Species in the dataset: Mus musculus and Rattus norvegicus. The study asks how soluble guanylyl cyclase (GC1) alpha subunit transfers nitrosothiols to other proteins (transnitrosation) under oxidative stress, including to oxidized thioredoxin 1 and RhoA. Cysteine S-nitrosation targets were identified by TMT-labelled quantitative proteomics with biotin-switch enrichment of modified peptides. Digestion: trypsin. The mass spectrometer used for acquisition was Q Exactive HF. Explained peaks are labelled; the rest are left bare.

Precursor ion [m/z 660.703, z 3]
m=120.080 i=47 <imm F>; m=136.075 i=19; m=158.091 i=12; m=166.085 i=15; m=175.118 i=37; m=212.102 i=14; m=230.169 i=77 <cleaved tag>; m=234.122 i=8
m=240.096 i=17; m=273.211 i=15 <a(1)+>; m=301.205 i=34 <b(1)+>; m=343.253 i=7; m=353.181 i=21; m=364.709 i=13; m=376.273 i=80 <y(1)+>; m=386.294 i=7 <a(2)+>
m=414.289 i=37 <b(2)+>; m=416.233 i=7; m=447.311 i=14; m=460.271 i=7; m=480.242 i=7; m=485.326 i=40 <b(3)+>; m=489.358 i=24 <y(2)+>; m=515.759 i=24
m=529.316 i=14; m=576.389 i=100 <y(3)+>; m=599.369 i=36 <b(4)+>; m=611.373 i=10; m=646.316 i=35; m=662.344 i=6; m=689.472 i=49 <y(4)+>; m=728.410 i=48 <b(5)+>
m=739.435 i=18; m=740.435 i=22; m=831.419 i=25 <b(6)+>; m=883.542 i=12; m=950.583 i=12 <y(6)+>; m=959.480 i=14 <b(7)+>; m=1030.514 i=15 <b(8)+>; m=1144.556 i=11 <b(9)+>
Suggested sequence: (tmt)-AIANECQANFISIK(tmt) (0.99)
Modifications: a TMT 6/10/11-plex tag on the N-terminus and a TMT 6/10/11-plex tag on K14
Molecular formula: C82[13C]8H148N20[15N]2O25S
Calculated monoisotopic mass: 1979.0916 Da
Backbone bonds with an ion: 13 of 13
Observed mass: 1979.087 Da
Stretches of unproven order: none